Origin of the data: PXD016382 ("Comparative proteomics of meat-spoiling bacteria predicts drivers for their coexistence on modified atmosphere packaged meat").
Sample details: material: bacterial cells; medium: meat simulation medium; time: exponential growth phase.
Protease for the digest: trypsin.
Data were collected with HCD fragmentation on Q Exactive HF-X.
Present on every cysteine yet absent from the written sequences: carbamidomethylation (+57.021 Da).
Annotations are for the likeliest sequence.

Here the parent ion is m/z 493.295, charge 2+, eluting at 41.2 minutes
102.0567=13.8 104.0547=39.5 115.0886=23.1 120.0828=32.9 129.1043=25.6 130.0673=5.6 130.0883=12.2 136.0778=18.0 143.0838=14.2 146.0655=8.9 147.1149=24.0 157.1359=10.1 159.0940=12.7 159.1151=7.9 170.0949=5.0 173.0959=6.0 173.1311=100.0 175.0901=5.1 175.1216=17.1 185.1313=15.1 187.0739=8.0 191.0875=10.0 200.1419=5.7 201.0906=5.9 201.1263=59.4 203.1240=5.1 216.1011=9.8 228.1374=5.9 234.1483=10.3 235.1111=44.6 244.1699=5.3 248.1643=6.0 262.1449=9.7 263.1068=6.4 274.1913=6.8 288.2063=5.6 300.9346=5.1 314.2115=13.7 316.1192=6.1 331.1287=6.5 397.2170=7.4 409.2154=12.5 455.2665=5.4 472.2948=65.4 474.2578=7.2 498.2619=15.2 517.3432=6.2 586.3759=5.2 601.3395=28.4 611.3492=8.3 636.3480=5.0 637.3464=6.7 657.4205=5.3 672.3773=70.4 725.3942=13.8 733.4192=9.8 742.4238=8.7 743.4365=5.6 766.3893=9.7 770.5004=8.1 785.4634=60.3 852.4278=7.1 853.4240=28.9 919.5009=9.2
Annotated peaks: 175.1216 y1 | 274.1913 y2 | 472.2948 y4 | 601.3395 y5 | 672.3773 y6 | 785.4634 y7 | 201.1263 b2 | 314.2115 b3 | 611.3492 b6 | 455.2665 y4-NH3 | 228.1374 y4-NH3²⁺ | 173.1311 a2 | 157.1359 int LA-CO | 173.0959 int AE-CO | 185.1313 int LA | 201.0906 int AE | 102.0567 imm(E)
Rank 1: SLLAEPTVR (99%)
Mods: none; Molecular formula: C43H76N12O14; Calculated monoisotopic mass: 984.5604 Da; Order not fixed by the main ion series: S1-L2